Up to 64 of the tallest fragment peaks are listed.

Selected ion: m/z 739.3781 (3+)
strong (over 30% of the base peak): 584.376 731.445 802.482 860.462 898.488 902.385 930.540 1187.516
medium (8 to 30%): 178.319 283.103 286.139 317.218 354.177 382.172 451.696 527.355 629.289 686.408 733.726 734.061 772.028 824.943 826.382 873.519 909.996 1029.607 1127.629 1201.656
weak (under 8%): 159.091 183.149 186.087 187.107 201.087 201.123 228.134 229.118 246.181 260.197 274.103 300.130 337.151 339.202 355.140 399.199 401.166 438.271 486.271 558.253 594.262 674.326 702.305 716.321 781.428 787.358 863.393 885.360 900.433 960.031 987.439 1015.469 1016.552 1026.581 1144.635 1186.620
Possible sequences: {"AEKDNASADIGDVGAAFGPIAVK": 0.99}
Calculated monoisotopic mass: 2215.1121 Da; Explained intensity: 61%; Cleavages seen: 17 of 22; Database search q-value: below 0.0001; Observed mass: 2215.112 Da; Residues whose order the peaks leave open: A1-E2, K3-N5, P19-I20, V22-K23
Annotated peaks:
930.540 y10
731.445 y7
902.385 b9
584.376 y6
802.482 y8
1187.516 b12
873.519 y9
1201.656 y13
527.355 y5
629.289 b6
317.218 y3
1029.607 y11
451.696 b9++
286.139 DIG internal
1015.469 b10
594.262 b12++
201.123 DI-CO internal
787.358 b8
1144.635 y12
716.321 b7
274.103 SAD internal
401.166 DIGD internal
246.181 y2
339.202 GPIA internal
201.087 b2
558.253 b5
885.360 b9-NH3
229.118 DI internal
228.134 VGA internal
Likely also present: QGNVVASFSSLTKPDSPELIK (3+, m/z 739.73): b2 186.087, y2 260.197, b3 300.130, b4 399.199, y6 686.408, y8 898.488, y9 1026.581, y10 1127.629

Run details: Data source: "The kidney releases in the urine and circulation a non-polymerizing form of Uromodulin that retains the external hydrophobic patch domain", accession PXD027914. The sample: organism: Homo sapiens; method: Orbitrap Fusion Lumos, trypsin digest, EThcD. Proteolysis was carried out with trypsin. Frag. method: HCD.